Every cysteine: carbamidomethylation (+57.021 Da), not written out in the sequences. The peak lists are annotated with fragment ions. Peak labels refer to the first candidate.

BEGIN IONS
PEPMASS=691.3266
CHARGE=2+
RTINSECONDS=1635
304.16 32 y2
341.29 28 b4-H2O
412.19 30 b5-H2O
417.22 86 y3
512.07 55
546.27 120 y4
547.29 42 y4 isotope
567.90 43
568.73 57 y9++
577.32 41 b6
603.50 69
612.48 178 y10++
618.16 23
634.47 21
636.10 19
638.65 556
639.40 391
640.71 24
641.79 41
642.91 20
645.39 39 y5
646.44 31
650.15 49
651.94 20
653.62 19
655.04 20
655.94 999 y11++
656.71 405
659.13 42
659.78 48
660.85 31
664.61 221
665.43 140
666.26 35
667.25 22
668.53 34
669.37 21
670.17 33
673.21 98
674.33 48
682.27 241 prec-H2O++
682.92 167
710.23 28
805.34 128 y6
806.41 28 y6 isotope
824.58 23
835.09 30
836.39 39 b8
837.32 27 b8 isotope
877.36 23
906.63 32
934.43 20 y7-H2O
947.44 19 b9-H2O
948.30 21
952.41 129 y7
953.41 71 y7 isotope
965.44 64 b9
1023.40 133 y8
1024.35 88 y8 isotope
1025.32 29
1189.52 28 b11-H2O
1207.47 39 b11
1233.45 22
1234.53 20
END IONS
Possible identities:
  ASSLAM(+15.99)CVELER - 99%
Molecular formula: C55H96N16O21S2; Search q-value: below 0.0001; Taxon: Eubacterium limosum; Observed mass: 1380.639 Da; Order not fixed by the main ion series: none

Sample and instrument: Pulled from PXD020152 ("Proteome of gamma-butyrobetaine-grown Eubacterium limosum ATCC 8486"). Sample species: Eubacterium limosum. Cells lysed (RIPA, urea/thiourea), TCA precipitated, reduced, alkylated, trypsin digested; online 2D LC (high-pH C18 in 8 fractions, then low-pH C18) on Orbitrap Fusion, data-dependent MS/MS. The sample: strain: ATCC 8486; genome: CP019962.1; material: cells; treatment: gamma-butyrobetaine as growth substrate; dose: 50 mM; medium: defined anaerobic low salt medium. The protein sample was treated with trypsin for digestion. Instrument: Orbitrap Fusion. Fragments were measured at unit resolution, so match them within 0.5 m/z.